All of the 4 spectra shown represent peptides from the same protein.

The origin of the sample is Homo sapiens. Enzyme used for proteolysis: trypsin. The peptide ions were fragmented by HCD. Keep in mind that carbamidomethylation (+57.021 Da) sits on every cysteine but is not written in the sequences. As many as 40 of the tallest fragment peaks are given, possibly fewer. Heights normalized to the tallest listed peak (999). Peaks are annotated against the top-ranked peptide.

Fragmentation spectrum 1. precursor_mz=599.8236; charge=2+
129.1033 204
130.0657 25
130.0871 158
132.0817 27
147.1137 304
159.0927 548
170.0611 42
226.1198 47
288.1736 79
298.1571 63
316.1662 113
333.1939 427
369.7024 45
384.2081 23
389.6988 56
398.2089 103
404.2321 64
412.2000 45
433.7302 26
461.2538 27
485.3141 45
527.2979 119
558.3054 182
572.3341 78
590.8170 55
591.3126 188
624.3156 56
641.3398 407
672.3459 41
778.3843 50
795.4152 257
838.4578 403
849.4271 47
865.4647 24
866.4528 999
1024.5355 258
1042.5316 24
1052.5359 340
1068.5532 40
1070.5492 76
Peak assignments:
129.1033: y1-H2O
130.0871: y1-NH3
147.1137: y1
159.0927: imm W
226.1198: int PGA
316.1662: y2-NH3
333.1939: y2
369.7024: b6++
389.6988: b7-NH3++
398.2089: b7++
404.2321: y3
412.2000: int PGAW
433.7302: b8++
461.2538: y4
527.2979: b4
558.3054: y5
590.8170: precursor-H2O++
591.3126: precursor-NH3++
624.3156: b5-NH3
641.3398: b5
672.3459: y6
778.3843: b7-NH3
795.4152: b7
838.4578: a8
849.4271: b8-NH3
866.4528: b8
1024.5355: y9-H2O
1042.5316: y9
1052.5359: b9
Best hit: RLQENPGAWK
Estimated confidence: near certain

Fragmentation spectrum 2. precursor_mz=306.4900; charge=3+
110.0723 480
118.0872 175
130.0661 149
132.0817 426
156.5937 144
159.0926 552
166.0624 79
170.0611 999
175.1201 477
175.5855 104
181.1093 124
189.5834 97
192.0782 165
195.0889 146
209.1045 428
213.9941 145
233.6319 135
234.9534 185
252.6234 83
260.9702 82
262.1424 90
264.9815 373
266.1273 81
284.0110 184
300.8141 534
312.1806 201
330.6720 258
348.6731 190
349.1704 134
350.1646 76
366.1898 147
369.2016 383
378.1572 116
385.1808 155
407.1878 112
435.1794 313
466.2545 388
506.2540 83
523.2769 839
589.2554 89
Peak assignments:
110.0723: imm H
156.5937: y2++
159.0926: imm W
175.1201: y1
181.1093: int AH-CO
195.0889: int HG
209.1045: int AH
233.6319: y4++
262.1424: y5++
266.1273: b5-H2O++
300.8141: precursor-NH3+++
312.1806: y2
330.6720: y6++
366.1898: y7++
369.2016: y3
466.2545: y4
506.2540: y5-NH3
523.2769: y5
Best hit: WAHGPGHR
Estimated confidence: near certain

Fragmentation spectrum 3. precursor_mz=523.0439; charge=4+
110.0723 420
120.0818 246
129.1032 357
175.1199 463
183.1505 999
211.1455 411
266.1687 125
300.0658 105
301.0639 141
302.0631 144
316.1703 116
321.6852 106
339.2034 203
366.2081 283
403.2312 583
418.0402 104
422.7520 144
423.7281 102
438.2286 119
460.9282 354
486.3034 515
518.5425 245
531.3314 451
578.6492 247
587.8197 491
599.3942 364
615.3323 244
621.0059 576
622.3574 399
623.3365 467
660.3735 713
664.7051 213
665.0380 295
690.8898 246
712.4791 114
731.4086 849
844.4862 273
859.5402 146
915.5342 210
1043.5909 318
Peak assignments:
110.0723: imm H
175.1199: y1
183.1505: a2
211.1455: b2
266.1687: y4++
321.6852: y5-H2O++
339.2034: b3
366.2081: y6++
403.2312: y3
422.7520: y7++
423.7281: b7++
460.9282: y13+++
518.5425: precursor-H2O++++
531.3314: y4
587.8197: b11++
622.3574: y12++
623.3365: b12++
660.3735: y5
664.7051: y18+++
665.0380: y18+++ 13C
690.8898: y13++
731.4086: y6
844.4862: y7
915.5342: y8
1043.5909: y10
Best hit: PLQQELHSLGAALAEKLDR
Estimated confidence: near certain

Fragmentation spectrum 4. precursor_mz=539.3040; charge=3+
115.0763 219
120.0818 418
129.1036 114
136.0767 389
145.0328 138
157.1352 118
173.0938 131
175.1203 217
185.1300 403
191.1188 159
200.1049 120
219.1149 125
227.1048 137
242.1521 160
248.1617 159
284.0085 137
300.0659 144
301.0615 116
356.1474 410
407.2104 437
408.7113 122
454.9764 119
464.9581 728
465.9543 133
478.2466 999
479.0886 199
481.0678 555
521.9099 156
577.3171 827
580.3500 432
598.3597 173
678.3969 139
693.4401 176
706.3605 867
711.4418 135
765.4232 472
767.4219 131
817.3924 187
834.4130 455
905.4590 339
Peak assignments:
157.1352: a2
173.0938: int AT
175.1203: y1
185.1300: b2
200.1049: int AQ
242.1521: int LAG
407.2104: y3
408.7113: y7-H2O++
478.2466: y4
577.3171: y5
580.3500: b7-H2O
598.3597: b7
693.4401: b8-H2O
706.3605: y6
711.4418: b8
817.3924: y7-NH3
834.4130: y7
905.4590: y8
Best hit: LATALAGLAQEVATMR
Estimated confidence: near certain

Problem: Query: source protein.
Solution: Protein KRBA1 (KRBA1, A5PL33).

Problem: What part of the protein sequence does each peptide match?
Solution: RLQENPGAWK (296-305), PLQQELHSLGAALAEKLDR (798-816), LATALAGLAQEVATMR (817-832), WAHGPGHR (863-870).

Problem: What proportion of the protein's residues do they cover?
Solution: They cover 5% of the protein, 53 of its 1030 residues.